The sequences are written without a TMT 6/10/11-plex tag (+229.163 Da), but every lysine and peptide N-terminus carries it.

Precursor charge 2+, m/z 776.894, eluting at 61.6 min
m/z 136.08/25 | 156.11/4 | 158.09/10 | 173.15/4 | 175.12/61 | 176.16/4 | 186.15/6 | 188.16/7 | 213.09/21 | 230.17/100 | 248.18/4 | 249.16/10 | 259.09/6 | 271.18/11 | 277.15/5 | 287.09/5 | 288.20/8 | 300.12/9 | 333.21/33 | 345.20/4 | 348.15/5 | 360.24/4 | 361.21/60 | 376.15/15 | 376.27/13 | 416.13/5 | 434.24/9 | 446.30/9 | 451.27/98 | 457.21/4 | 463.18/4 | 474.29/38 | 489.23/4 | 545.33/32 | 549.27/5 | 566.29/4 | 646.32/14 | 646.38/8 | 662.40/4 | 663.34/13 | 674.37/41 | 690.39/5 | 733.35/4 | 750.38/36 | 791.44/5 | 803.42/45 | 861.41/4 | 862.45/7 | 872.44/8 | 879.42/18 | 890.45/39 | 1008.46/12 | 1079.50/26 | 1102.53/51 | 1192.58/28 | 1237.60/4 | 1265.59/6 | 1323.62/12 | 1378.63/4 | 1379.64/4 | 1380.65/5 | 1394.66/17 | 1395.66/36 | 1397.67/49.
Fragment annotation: 136.08 [Y immonium], 158.09 [y1-NH3], 175.12 [y1], 213.09 [internal PD], 230.17 [whole tag], 249.16 [internal YL-CO], 259.09 [internal EE], 271.18 [y2-NH3], 277.15 [internal YL], 288.20 [y2], 300.12 [internal SPD], 333.21 [a1], 361.21 [b1], 376.15 [internal PDY], 434.24 [y3-NH3], 446.30 [a2], 451.27 [y3], 463.18 [internal SPDY], 474.29 [b2], 489.23 [internal PDYL], 545.33 [b3], 549.27 [y4-NH3], 566.29 [y4], 646.32 [y5-NH3], 646.38 [a4], 663.34 [y5], 674.37 [b4], 733.35 [y6-NH3], 750.38 [y6], 803.42 [b5], 861.41 [y7-H2O], 862.45 [a6], 872.44 [b6-H2O], 879.42 [y7], 890.45 [b6], 1008.46 [y8], 1079.50 [y9], 1102.53 [b8], 1192.58 [y10], 1237.60 [a9], 1265.59 [b9]
Top candidate: MLAEESPDYLR (99%)
Mods: only the fixed ones
Chemical formula: C65[13C]4H110N15[15N]O22S
Theoretical neutral mass: 1551.7806 Da
Bond coverage: 10 of 10
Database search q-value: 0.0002
Organism: Drosophila melanogaster

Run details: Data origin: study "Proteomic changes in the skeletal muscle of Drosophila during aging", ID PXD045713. organism=Drosophila melanogaster. Sample details: run type: fraction series; strain: w1118; material: thorax (skeletal muscle), male; mixed conditions: age 1 week and 8 weeks; fraction: 10. Digestion was done with trypsin. Measured on Orbitrap Fusion (HCD).